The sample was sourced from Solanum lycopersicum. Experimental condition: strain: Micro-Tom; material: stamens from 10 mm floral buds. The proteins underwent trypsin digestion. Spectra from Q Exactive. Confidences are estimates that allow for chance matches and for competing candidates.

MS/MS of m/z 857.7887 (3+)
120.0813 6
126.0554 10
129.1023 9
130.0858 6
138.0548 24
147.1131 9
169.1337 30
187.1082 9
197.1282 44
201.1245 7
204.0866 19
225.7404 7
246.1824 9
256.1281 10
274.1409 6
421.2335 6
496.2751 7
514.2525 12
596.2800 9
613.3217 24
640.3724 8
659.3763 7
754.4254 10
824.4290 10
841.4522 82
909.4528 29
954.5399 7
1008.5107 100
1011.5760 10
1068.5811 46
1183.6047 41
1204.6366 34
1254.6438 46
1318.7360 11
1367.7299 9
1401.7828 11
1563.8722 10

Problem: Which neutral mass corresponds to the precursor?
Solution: 2570.344 Da [(m/z − 1.00728) × 3].

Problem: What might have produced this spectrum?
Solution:
  VSSIAEQHGVPVIADGGISNSGHIVK (firm, 99%)

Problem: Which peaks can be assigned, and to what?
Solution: 129.1023 -> y1-18, 130.0858 -> y1-17, 147.1131 -> y1, 169.1337 -> VP-28 internal, 187.1082 -> b2, 197.1282 -> VP internal, 201.1245 -> SI internal, 246.1824 -> y2, 256.1281 -> b3-18, 274.1409 -> b3, 421.2335 -> y8^2, 496.2751 -> PVIAD internal, 640.3724 -> y6, 754.4254 -> y7, 824.4290 -> y8-17, 841.4522 -> y8, 909.4528 -> b9, 954.5399 -> y9, 1008.5107 -> b10, 1011.5760 -> y10, 1068.5811 -> y11, 1183.6047 -> y12, 1204.6366 -> b12, 1254.6438 -> y13, 1367.7299 -> y14, 1563.8722 -> y16

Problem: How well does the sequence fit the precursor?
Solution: -0.4 ppm, based on a calculated m/z of 857.7890.

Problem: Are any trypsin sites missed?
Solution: Missed cleavages: none.